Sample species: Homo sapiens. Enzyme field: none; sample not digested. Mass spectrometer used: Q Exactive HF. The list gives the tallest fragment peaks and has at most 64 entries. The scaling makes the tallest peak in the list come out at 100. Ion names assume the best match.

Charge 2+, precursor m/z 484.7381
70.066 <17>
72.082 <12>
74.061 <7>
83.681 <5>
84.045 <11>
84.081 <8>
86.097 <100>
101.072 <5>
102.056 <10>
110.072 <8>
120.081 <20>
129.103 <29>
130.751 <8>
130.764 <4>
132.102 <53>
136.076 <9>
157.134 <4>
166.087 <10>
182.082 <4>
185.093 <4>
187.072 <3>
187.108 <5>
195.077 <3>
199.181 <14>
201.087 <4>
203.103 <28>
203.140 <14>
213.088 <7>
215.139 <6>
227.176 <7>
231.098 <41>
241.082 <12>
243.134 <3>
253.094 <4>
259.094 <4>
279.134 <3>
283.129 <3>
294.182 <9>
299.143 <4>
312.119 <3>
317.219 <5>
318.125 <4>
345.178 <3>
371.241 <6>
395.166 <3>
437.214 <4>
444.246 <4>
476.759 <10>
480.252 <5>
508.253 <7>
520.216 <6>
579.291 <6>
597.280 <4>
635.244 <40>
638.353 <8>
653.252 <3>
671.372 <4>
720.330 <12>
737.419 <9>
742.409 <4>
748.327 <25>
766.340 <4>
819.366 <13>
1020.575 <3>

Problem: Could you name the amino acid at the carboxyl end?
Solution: Leucine or isoleucine (L/I)

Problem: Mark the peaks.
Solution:
- 132.102: y1
- 203.140: y2
- 259.094: b2
- 653.252: b6
- 766.340: b7
- 241.082: b2-H2O
- 312.119: b3-H2O
- 520.216: b5-H2O
- 635.244: b6-H2O
- 318.125: b6-H2O^2+
- 748.327: b7-H2O
- 819.366: b8-H2O
- 102.056: a1
- 231.098: a2
- 201.087: internal EA
- 253.094: internal HD
- 395.166: internal AAHD
- 437.214: internal AHDL
- 84.045: imm. E-H2O
- 86.097: imm. L/I
- 110.072: imm. H

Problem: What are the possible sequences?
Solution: EEAAHDLAL, probability 0.99

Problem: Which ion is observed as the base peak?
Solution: m/z 86.097 is assigned as imm. L/I, that is, the immonium ion of leucine or isoleucine.

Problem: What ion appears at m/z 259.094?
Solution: The peak at m/z 259.094 belongs to b2, i.e. the first 2 residues (EE), charge 1+.

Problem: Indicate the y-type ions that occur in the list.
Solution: y1 and y2.

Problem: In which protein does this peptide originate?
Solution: Putative protein FAM10A4 (ST13P4, Q8IZP2), residues 195 to 203 (shared; other genes: 1).